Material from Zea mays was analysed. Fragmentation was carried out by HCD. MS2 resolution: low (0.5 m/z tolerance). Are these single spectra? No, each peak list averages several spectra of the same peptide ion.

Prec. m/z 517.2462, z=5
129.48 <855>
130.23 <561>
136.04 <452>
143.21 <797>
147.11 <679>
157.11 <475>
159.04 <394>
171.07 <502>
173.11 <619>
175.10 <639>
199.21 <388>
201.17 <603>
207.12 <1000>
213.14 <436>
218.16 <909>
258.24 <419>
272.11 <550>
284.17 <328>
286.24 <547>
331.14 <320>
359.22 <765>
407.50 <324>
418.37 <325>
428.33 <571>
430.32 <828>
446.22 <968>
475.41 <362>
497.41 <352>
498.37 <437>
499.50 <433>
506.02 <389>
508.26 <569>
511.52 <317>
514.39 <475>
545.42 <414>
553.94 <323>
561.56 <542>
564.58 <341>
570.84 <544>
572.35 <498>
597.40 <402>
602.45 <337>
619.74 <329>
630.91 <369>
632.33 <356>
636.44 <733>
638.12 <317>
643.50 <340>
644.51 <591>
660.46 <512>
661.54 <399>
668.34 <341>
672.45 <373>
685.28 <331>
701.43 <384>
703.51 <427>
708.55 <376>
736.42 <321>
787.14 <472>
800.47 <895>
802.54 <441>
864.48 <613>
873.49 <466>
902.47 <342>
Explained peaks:
147.11  y1 +K
218.16  y2 +A
430.32  y4 +PD
703.51  y6 +WS
802.54  y7 +V
873.49  y8 +A
708.55  y13^2
359.22  b3 +SDR
446.22  b4 +S
787.14  b15^2
175.10  a2
331.14  a3
136.04  immonium Y
159.04  immonium W
Possible identities:
1. SDRSPESLSAHGYNAHAVWSPDAK 99%
PTMs: none | Elemental formula: C111H164N34O38 | Intensity explained: 26%